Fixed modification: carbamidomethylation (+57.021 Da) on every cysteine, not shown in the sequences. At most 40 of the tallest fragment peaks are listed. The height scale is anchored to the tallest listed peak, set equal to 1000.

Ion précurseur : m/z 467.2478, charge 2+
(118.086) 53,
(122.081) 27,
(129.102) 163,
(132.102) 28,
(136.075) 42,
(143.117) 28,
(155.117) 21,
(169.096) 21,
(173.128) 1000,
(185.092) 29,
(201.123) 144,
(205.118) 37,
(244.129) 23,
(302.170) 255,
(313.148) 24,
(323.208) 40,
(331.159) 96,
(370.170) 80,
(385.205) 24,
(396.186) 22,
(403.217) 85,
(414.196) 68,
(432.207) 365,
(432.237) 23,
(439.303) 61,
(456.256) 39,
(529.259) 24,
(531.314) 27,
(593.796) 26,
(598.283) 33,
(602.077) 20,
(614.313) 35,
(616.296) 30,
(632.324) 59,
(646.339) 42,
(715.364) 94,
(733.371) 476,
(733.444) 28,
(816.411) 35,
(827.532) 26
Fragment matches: y1 = 118.086, y2 = 205.118, y3 = 302.170, y4 = 403.217, y5 = 531.314, y6 = 646.339, y7 = 733.371, b2 = 201.123, b6 = 632.324, b8 = 816.411, y4-18 = 385.205, y7-18 = 715.364, b6-18 = 614.313, a2 = 173.128, PS internal = 185.092, DK internal = 244.129, SDK-18 internal = 313.148, SDK internal = 331.159, SDKT internal = 432.207
ID: SLSDKTPSV
Conf.: 99%
Modified residues: none
Theoretical neutral mass: 932.4815 Da
Precursor error: -0.5 ppm
Explained intensity: 77%
Cleavages seen: 7 of 8
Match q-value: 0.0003
From protein: HMG domain-containing protein 3 (HMGXB3, Q12766)
Position in protein: 543-551
Measured neutral mass: 932.481 Da
Order not fixed by the main ion series: S1-L2

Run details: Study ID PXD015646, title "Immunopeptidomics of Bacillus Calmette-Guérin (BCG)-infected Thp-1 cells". Experimental condition: organism: Homo sapiens infected with Mycobacterium bovis BCG; strain: THP-1; material: macrophage-like cells (PMA-differentiated); treatment: infection with BCG-GFP; extract: HLA class I-bound peptides (W6/32 immunoprecipitation); fraction: pooled odd HPLC fractions. A protease was not used on the sample before the peptides were measured. Instrument of acquisition: Orbitrap Fusion Lumos.